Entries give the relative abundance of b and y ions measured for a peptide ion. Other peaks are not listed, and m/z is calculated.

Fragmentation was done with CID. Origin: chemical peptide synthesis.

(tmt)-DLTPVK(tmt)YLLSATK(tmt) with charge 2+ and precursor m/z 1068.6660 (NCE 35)
- 345.197 | 5 = b1
- 376.276 | 29 = y1
- 458.281 | 8 = b2
- 477.323 | 9 = y2
- 512.816 | 1 = y7²⁺
- 548.361 | 6 = y3
- 556.858 | 2 = b6²⁺
- 559.329 | 15 = b3
- 635.393 | 14 = y4
- 638.389 | 3 = b7²⁺
- 691.445 | 4 = y8²⁺
- 694.931 | 4 = b8²⁺
- 740.979 | 2 = y9²⁺
- 748.477 | 13 = y5
- 751.473 | 5 = b9²⁺
- 755.450 | 7 = b5
- 789.505 | 53 = y10²⁺
- 794.989 | 9 = b10²⁺
- 830.508 | 6 = b11²⁺
- 840.029 | 11 = y11²⁺
- 861.561 | 12 = y6
- 881.032 | 19 = b12²⁺
- 896.571 | 100 = y12²⁺
- 1024.624 | 44 = y7
- 1112.708 | 8 = b6
- 1275.771 | 10 = b7
- 1381.882 | 8 = y8
- 1388.855 | 12 = b8
- 1480.950 | 3 = y9
- 1501.939 | 15 = b9
- 1578.003 | 38 = y10
- 1588.971 | 8 = b10
- 1660.009 | 4 = b11
- 1679.051 | 9 = y11
- 1761.056 | 25 = b12
- 1792.135 | 5 = y12

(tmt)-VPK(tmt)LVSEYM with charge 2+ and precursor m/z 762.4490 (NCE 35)
- 313.122 | 4 = y2
- 329.239 | 36 = b1
- 442.164 | 2 = y3
- 448.820 | 17 = b4²⁺
- 498.355 | 37 = b5²⁺
- 529.196 | 6 = y4
- 541.871 | 17 = b6²⁺
- 598.333 | 7 = y8²⁺
- 606.392 | 79 = b7²⁺
- 628.265 | 2 = y5
- 687.924 | 76 = b8²⁺
- 741.349 | 3 = y6
- 783.549 | 2 = b3
- 896.633 | 4 = b4
- 995.702 | 6 = b5
- 1082.734 | 2 = b6
- 1098.607 | 2 = y7
- 1195.659 | 100 = y8
- 1211.776 | 3 = b7

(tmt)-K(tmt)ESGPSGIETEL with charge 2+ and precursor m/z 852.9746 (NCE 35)
- 522.808 | 8 = b6²⁺
- 551.319 | 27 = b7²⁺
- 587.428 | 6 = b1
- 607.861 | 36 = b8²⁺
- 672.382 | 84 = b9²⁺
- 716.471 | 10 = b2
- 722.906 | 39 = b10²⁺
- 787.427 | 100 = b11²⁺
- 803.503 | 6 = b3
- 860.524 | 6 = b4
- 902.447 | 2 = y9
- 989.479 | 3 = y10
- 1044.609 | 5 = b6
- 1101.630 | 5 = b7
- 1214.714 | 11 = b8
- 1343.757 | 7 = b9
- 1444.805 | 1 = b10

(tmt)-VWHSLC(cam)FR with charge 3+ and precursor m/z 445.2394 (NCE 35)
- 175.119 | 4 = y1
- 241.613 | 1 = y3²⁺
- 322.187 | 7 = y2
- 326.692 | 64 = b3²⁺
- 329.239 | 8 = b1
- 341.671 | 4 = y5²⁺
- 370.208 | 77 = b4²⁺
- 410.200 | 9 = y6²⁺
- 426.750 | 6 = b5²⁺
- 482.218 | 52 = y3
- 503.240 | 3 = y7²⁺
- 506.765 | 7 = b6²⁺
- 515.318 | 13 = b2
- 580.300 | 11 = b7²⁺
- 595.302 | 50 = y4
- 652.377 | 12 = b3
- 682.334 | 100 = y5
- 819.393 | 1 = y6

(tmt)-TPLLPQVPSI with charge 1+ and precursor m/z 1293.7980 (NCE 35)
- 541.355 | 18 = b3
- 640.366 | 9 = y6
- 654.439 | 81 = b4
- 751.492 | 1 = b5
- 753.451 | 3 = y7
- 879.550 | 32 = b6
- 963.587 | 14 = y9
- 978.619 | 100 = b7
- 1075.671 | 1 = b8
- 1162.703 | 4 = b9

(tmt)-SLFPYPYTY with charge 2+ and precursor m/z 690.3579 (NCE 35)
- 283.129 | 9 = y2
- 430.286 | 2 = b2
- 543.245 | 66 = y4
- 577.355 | 39 = b3
- 803.361 | 30 = y6
- 837.471 | 100 = b5
- 950.429 | 2 = y7
- 1097.587 | 17 = b7
- 1198.635 | 2 = b8

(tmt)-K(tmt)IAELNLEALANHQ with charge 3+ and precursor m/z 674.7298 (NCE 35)
- 235.111 | 2 = y4²⁺
- 284.135 | 10 = y2
- 294.218 | 2 = b1²⁺
- 350.760 | 5 = b2²⁺
- 386.278 | 5 = b3²⁺
- 398.178 | 5 = y3
- 450.800 | 21 = b4²⁺
- 469.215 | 7 = y4
- 507.342 | 18 = b5²⁺
- 561.799 | 5 = y10²⁺
- 564.363 | 21 = b6²⁺
- 582.299 | 16 = y5
- 587.428 | 3 = b1
- 620.905 | 34 = b7²⁺
- 626.320 | 100 = y11²⁺
- 653.337 | 33 = y6
- 661.839 | 1 = y12²⁺
- 685.426 | 39 = b8²⁺
- 700.512 | 2 = b2
- 720.945 | 81 = b9²⁺
- 771.549 | 3 = b3
- 777.487 | 55 = b10²⁺
- 782.379 | 7 = y7
- 813.006 | 53 = b11²⁺
- 870.027 | 73 = b12²⁺
- 895.463 | 5 = y8
- 900.592 | 3 = b4
- 938.556 | 9 = b13²⁺
- 1009.506 | 4 = y9
- 1122.590 | 3 = y10
- 1127.719 | 1 = b6
- 1240.803 | 1 = b7
- 1251.633 | 2 = y11
- 1369.846 | 2 = b8

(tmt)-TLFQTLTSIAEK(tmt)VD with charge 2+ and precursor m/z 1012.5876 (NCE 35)
- 331.218 | 5 = b1
- 444.302 | 10 = b2
- 546.311 | 2 = y8²⁺
- 590.371 | 14 = y3
- 591.370 | 10 = b3
- 602.853 | 17 = y9²⁺
- 719.429 | 34 = b4
- 790.451 | 22 = y5
- 820.477 | 20 = b5
- 847.482 | 8 = y13²⁺
- 896.535 | 93 = b12²⁺
- 903.535 | 17 = y6
- 933.561 | 29 = b6
- 946.069 | 100 = b13²⁺
- 990.567 | 66 = y7
- 1034.608 | 8 = b7
- 1091.615 | 25 = y8
- 1121.640 | 7 = b8
- 1204.699 | 10 = y9
- 1234.724 | 14 = b9
- 1305.762 | 27 = b10
- 1433.805 | 12 = y11
- 1434.804 | 14 = b11
- 1580.873 | 10 = y12

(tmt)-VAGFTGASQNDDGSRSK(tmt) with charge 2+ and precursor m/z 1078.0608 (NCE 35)
- 329.239 | 3 = b1
- 376.276 | 3 = y1
- 400.276 | 4 = b2
- 457.297 | 5 = b3
- 463.308 | 3 = y2
- 604.366 | 9 = b4
- 619.409 | 1 = y3
- 661.829 | 2 = y10²⁺
- 705.413 | 7 = b5
- 706.441 | 3 = y4
- 762.435 | 10 = b6
- 763.462 | 100 = y5
- 776.382 | 2 = y13²⁺
- 833.472 | 12 = b7
- 846.911 | 4 = b15²⁺
- 878.489 | 46 = y6
- 890.427 | 2 = b16²⁺
- 913.945 | 14 = y16²⁺
- 920.504 | 3 = b8
- 993.516 | 5 = y7
- 1048.562 | 13 = b9
- 1107.559 | 4 = y8
- 1162.605 | 3 = b10
- 1235.618 | 2 = y9
- 1277.632 | 46 = b11
- 1322.650 | 8 = y10
- 1392.659 | 78 = b12
- 1393.687 | 35 = y11
- 1449.681 | 2 = b13
- 1450.708 | 10 = y12
- 1536.713 | 1 = b14
- 1551.756 | 8 = y13
- 1692.814 | 2 = b15
- 1698.824 | 2 = y14
- 1755.846 | 8 = y15
- 1779.846 | 1 = b16
- 1826.883 | 5 = y16

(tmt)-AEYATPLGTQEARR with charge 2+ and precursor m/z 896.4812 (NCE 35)
- 301.207 | 6 = b1
- 402.257 | 18 = y3
- 430.250 | 29 = b2
- 514.286 | 2 = y9²⁺
- 564.810 | 6 = y10²⁺
- 593.313 | 20 = b3
- 659.358 | 4 = y5
- 664.350 | 29 = b4
- 681.860 | 37 = y12²⁺
- 746.381 | 6 = y13²⁺
- 760.406 | 2 = y6
- 765.398 | 49 = b5
- 809.425 | 76 = b13²⁺
- 817.427 | 10 = y7
- 862.451 | 4 = b6
- 975.535 | 12 = b7
- 1027.564 | 20 = y9
- 1032.556 | 6 = b8
- 1128.612 | 8 = y10
- 1133.604 | 4 = b9
- 1199.649 | 6 = y11
- 1261.663 | 4 = b10
- 1362.712 | 18 = y12
- 1390.705 | 27 = b11
- 1461.742 | 8 = b12
- 1491.755 | 2 = y13
- 1617.843 | 100 = b13

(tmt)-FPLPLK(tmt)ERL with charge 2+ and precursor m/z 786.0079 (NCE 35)
- 288.203 | 2 = y2
- 377.239 | 38 = b1
- 474.291 | 4 = b2
- 492.824 | 4 = y6²⁺
- 587.375 | 11 = b3
- 597.892 | 33 = y8²⁺
- 642.410 | 3 = b7²⁺
- 684.428 | 1 = b4
- 720.461 | 32 = b8²⁺
- 774.503 | 2 = y4
- 797.512 | 1 = b5
- 887.588 | 1 = y5
- 984.640 | 20 = y6
- 1097.724 | 4 = y7
- 1194.777 | 100 = y8
- 1283.813 | 6 = b7

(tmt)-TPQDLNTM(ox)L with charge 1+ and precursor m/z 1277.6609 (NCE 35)
- 556.329 | 7 = b3
- 607.312 | 1 = y5
- 671.356 | 100 = b4
- 722.339 | 1 = y6
- 784.440 | 29 = b5
- 898.483 | 32 = b6
- 947.450 | 71 = y8
- 999.531 | 32 = b7
- 1146.566 | 23 = b8

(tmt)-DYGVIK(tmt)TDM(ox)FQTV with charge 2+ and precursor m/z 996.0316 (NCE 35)
- 345.197 | 12 = b1
- 508.260 | 5 = b2
- 565.282 | 6 = b3
- 567.850 | 6 = b6²⁺
- 618.374 | 4 = b7²⁺
- 641.296 | 2 = y5
- 664.350 | 14 = b4
- 675.887 | 100 = b8²⁺
- 749.405 | 11 = b9²⁺
- 756.323 | 1 = y6
- 777.434 | 17 = b5
- 822.939 | 11 = b10²⁺
- 823.937 | 5 = y12²⁺
- 857.371 | 2 = y7
- 886.968 | 49 = b11²⁺
- 937.492 | 24 = b12²⁺
- 1134.692 | 10 = b6
- 1214.629 | 8 = y8
- 1235.740 | 4 = b7
- 1327.713 | 5 = y9
- 1350.767 | 18 = b8
- 1426.781 | 2 = y10
- 1483.803 | 3 = y11
- 1644.871 | 1 = b10
- 1646.866 | 7 = y12
- 1772.929 | 2 = b11